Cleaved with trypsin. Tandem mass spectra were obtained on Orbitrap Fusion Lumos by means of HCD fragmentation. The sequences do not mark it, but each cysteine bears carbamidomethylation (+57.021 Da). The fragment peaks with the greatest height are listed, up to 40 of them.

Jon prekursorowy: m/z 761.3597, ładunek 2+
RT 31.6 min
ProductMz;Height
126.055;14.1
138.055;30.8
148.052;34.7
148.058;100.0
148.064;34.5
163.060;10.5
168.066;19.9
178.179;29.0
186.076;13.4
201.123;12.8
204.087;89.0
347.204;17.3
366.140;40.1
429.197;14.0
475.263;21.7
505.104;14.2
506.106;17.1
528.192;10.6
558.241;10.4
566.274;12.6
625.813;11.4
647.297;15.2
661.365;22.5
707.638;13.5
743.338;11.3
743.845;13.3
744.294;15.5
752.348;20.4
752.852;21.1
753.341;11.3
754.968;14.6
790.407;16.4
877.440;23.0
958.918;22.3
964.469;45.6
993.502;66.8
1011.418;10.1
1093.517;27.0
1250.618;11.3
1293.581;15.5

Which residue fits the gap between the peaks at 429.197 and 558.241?
Observed difference: 129.044. Matching residue: glutamine (Q) with deamidation. Residue mass: 129.043.

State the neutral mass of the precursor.
First m/z − 1.00728, then × 2: 1520.705 Da.

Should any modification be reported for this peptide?
Yes. Modification list: deamidation on Q5.

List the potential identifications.
EVAEQ(+0.98)SSESVQTAR
ID confidence: 99%
Lower-ranked matches: none in contention

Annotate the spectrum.
347.204 = y3, 475.263 = y4, 661.365 = y6, 790.407 = y7, 877.440 = y8, 964.469 = y9, 1093.517 = y10, 1293.581 = y12, 647.297 = y12 2+, 429.197 = b4, 558.241 = b5, 201.123 = a2, 752.348 = prec-H2O 2+, 752.852 = prec-NH3 2+

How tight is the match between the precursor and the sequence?
Referenced to the computed m/z of 761.3550, the error is +6.2 ppm.